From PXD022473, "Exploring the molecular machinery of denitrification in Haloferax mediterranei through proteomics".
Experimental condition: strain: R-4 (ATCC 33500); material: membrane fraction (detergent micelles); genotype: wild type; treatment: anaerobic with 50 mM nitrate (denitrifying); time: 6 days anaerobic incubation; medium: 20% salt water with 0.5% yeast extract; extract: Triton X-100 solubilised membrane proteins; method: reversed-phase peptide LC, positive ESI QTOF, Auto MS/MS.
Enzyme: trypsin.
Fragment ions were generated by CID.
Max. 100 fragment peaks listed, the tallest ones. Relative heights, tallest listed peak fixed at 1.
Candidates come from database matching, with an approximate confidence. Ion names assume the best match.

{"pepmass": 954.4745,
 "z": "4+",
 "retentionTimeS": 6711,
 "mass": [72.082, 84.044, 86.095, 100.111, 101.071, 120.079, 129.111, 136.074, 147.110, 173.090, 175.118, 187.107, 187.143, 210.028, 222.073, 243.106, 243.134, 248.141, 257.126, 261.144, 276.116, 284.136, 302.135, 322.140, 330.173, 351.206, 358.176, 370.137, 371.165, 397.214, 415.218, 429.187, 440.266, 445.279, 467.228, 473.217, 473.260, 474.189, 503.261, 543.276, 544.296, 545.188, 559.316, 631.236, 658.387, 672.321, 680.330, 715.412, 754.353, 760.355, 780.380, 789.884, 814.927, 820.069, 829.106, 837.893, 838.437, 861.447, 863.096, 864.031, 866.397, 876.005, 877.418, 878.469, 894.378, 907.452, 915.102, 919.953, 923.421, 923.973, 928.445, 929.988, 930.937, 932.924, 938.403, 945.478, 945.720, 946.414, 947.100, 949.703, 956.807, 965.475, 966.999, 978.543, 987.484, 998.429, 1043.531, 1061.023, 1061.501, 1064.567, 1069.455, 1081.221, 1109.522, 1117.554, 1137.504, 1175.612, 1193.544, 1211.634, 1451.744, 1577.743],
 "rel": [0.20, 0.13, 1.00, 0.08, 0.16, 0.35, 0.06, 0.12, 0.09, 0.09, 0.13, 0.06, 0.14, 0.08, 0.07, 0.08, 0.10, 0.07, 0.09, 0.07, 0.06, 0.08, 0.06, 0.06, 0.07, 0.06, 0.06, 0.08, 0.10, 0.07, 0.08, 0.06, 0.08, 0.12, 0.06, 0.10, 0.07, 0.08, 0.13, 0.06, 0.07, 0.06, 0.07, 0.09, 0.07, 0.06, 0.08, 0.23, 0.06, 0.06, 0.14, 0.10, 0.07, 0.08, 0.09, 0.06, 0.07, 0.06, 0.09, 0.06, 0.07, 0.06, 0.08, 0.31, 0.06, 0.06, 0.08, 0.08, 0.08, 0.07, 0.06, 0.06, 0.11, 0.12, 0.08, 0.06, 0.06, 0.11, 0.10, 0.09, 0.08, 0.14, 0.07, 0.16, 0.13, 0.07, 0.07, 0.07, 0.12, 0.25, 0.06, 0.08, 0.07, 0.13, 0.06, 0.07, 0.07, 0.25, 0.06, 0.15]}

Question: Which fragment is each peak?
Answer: 147.110 (y1), 445.279 (y4), 559.316 (y5), 658.387 (y6), 715.412 (y7), 878.469 (y8), 1064.567 (y10), 1211.634 (y11), 302.135 (b3), 415.218 (b4), 543.276 (b5), 672.321 (b6), 928.445 (b9), 1577.743 (b15), 837.893 (b16++), 930.937 (b17++), 987.484 (b18++), 1061.023 (b19++), 1117.554 (b20++), 861.447 (y8-NH3), 397.214 (b4-H2O), 780.380 (b15-H2O++), 173.090 (a2), 187.107 (internal-SV), 243.106 (internal-NQ), 284.136 (internal-PW), 371.165 (internal-NQQ), 503.261 (internal-FLNQ), 72.082 (imm. V), 84.044 (imm. E-H2O), 86.095 (imm. L/I), 101.071 (imm. Q), 120.079 (imm. F), 136.074 (imm. Y)

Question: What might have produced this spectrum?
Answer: EATLQEANALAHEQAPWIFLNQQFSVYGVNNAIK, fairly confident, 90%

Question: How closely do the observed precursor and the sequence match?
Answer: A theoretical m/z of 954.4851 puts the error at -11.2 ppm.

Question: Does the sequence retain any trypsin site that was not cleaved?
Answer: No, none.

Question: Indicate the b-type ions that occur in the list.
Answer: b3, b4, b5, b6, b9, b15, b16, b17, b18, b19 and b20.

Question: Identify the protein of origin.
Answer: ABC-type dipeptide/oligopeptide/nickel transport system, substrate binding protein (dppA, I3R7C1), residues 491 to 524.